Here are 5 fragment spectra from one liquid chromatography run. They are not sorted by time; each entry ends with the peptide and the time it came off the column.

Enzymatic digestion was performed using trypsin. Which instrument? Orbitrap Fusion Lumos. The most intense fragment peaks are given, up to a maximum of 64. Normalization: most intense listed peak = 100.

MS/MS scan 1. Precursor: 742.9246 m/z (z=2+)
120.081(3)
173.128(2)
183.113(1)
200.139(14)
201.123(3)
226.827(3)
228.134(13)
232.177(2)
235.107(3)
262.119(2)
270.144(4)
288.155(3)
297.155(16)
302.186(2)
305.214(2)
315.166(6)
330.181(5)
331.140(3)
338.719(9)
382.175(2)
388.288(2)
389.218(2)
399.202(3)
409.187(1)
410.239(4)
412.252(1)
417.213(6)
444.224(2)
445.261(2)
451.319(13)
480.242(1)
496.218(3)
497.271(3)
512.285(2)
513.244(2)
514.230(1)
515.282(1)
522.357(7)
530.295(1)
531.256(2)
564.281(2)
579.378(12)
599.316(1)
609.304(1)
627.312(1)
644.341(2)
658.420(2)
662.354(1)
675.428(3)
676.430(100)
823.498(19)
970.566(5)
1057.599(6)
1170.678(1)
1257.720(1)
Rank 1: NISLSFFPGAK[TMTpro]
Confidence in the match: 0.99
Fragment assignments: 451.319 -> y1, 522.357 -> y2, 579.378 -> y3, 676.430 -> y4, 823.498 -> y5, 412.252 -> y5++, 970.566 -> y6, 1057.599 -> y7, 1170.678 -> y8, 1257.720 -> y9, 228.134 -> b2, 315.166 -> b3, 515.282 -> b5, 662.354 -> b6, 658.420 -> y4-H2O, 297.155 -> b3-H2O, 410.239 -> b4-H2O, 497.271 -> b5-H2O, 644.341 -> b6-H2O, 200.139 -> a2, 173.128 -> int(IS-CO), 183.113 -> int(IS-H2O), 201.123 -> int(IS), 235.107 -> int(SF), 270.144 -> int(SLS-H2O), 288.155 -> int(SLS), 382.175 -> int(SFF), 120.081 -> Imm-F, 305.214 -> tag ion
Recorded at 81.8 min

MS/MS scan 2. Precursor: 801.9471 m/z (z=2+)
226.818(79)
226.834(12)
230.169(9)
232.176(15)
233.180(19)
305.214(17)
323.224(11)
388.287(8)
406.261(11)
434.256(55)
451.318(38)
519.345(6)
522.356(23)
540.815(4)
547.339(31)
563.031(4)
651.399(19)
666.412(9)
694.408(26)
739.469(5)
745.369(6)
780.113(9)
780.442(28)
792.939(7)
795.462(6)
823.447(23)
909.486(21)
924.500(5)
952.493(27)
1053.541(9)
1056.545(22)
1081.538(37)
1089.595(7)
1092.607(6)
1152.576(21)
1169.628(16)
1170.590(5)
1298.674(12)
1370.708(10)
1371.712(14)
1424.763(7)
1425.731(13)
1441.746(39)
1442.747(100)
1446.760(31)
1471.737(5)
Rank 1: [TMTpro]-ELFEEQ[Deamidated]AK[TMTpro]
Confidence in the match: 0.99
Fragment assignments: 451.318 -> y1, 522.356 -> y2, 651.399 -> y3, 780.442 -> y4, 909.486 -> y5, 1056.545 -> y6, 1169.628 -> y7, 434.256 -> b1, 547.339 -> b2, 694.408 -> b3, 823.447 -> b4, 952.493 -> b5, 1081.538 -> b6, 1152.576 -> b7, 406.261 -> a1, 519.345 -> a2, 666.412 -> a3, 924.500 -> a5, 1053.541 -> a6, 792.939 -> parent-H2O++, 305.214 -> tag ion
Recorded at 63.8 min

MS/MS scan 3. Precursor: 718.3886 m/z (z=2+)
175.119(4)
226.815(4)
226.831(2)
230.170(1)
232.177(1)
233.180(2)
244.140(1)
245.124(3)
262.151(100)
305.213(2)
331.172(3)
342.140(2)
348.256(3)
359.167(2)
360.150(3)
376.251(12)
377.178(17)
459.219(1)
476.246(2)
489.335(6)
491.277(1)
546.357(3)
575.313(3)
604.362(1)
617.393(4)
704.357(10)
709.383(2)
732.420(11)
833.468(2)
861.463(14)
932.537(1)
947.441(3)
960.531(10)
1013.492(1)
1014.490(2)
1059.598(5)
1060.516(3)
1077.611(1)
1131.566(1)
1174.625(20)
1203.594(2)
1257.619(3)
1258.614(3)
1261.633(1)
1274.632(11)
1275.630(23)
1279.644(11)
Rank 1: [TMTpro]-ALGADEVVN[Deamidated]SR
Confidence in the match: 0.99
Fragment assignments: 175.119 -> y1, 262.151 -> y2, 377.178 -> y3, 476.246 -> y4, 575.313 -> y5, 704.357 -> y6, 947.441 -> y9, 1060.516 -> y10, 376.251 -> b1, 489.335 -> b2, 546.357 -> b3, 617.393 -> b4, 732.420 -> b5, 861.463 -> b6, 960.531 -> b7, 1059.598 -> b8, 1174.625 -> b9, 244.140 -> y2-H2O, 245.124 -> y2-NH3, 359.167 -> y3-H2O, 360.150 -> y3-NH3, 459.219 -> y4-NH3, 348.256 -> a1, 833.468 -> a6, 932.537 -> a7, 709.383 -> parent-H2O++, 305.213 -> tag ion
Recorded at 49.0 min

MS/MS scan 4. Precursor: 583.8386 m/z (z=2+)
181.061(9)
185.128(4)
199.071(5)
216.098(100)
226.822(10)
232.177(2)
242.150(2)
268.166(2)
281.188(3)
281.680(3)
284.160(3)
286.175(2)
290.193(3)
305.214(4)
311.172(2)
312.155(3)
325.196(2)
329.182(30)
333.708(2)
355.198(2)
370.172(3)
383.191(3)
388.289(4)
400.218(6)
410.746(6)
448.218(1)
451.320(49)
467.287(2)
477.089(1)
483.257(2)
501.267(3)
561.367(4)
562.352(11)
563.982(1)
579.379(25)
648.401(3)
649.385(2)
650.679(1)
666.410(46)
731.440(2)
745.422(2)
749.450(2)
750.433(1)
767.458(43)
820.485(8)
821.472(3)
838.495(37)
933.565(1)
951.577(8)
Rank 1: SQIATSQK[TMTpro]
Confidence in the match: 0.99
Fragment assignments: 451.320 -> y1, 579.379 -> y2, 666.410 -> y3, 767.458 -> y4, 838.495 -> y5, 951.577 -> y6, 216.098 -> b2, 329.182 -> b3, 400.218 -> b4, 501.267 -> b5, 561.367 -> y2-H2O, 562.352 -> y2-NH3, 648.401 -> y3-H2O, 649.385 -> y3-NH3, 749.450 -> y4-H2O, 750.433 -> y4-NH3, 820.485 -> y5-H2O, 821.472 -> y5-NH3, 410.746 -> y5-H2O++, 933.565 -> y6-H2O, 467.287 -> y6-H2O++, 199.071 -> b2-NH3, 311.172 -> b3-H2O, 312.155 -> b3-NH3, 383.191 -> b4-NH3, 483.257 -> b5-H2O, 185.128 -> int(IA), 242.150 -> int(QI), 268.166 -> int(IAT-H2O), 286.175 -> int(IAT), 305.214 -> tag ion
Recorded at 28.4 min

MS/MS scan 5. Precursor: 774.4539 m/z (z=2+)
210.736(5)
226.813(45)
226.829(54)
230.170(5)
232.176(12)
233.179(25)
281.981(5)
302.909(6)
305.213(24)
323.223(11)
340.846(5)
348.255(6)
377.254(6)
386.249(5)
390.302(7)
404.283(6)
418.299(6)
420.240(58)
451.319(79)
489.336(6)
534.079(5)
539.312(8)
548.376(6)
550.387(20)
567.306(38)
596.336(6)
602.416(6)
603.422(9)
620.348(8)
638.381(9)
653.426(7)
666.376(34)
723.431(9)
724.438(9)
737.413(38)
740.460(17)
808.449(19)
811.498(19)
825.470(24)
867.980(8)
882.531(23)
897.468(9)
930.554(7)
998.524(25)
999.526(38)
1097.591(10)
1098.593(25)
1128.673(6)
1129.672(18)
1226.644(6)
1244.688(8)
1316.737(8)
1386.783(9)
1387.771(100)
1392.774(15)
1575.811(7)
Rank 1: [TMTpro]-DFVAAW[Trp->Kynurenin]VK[TMTpro]
Confidence in the match: 0.90
Fragment assignments: 451.319 -> y1, 550.387 -> y2, 740.460 -> y3, 811.498 -> y4, 882.531 -> y5, 1128.673 -> y7, 420.240 -> b1, 567.306 -> b2, 666.376 -> b3, 737.413 -> b4, 808.449 -> b5, 998.524 -> b6, 1097.591 -> b7, 723.431 -> y3-NH3, 539.312 -> a2, 638.381 -> a3, 305.213 -> tag ion
Recorded at 80.2 min